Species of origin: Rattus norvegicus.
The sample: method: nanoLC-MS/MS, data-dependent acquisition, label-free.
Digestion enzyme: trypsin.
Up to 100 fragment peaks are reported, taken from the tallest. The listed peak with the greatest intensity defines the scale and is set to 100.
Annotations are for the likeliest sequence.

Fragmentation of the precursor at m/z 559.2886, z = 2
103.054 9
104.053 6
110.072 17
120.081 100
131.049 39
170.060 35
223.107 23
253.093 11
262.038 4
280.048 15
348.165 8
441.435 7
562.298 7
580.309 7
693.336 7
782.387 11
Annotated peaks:
y2+ +FG	223.11
b2+ +HD	253.09
b5+ +LLT	580.31
b7+ +MA	782.39
b3-H2O+	348.17
b5-H2O+	562.30
b6-H2O+	693.34
imm. M	104.05
imm. H	110.07
imm. F	120.08
Sequence: HDLLTMAIFG [good, 90%]
Molecular formula: C51H80N12O14S
Theoretical neutral mass: 1116.5638 Da
Cleavages seen: 4 of 9
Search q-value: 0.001
From protein: Pro-epidermal growth factor (Egf, P07522)
Location: 248-257
Measured neutral mass: 1116.563 Da
Peptide ends: one end was not made by the enzyme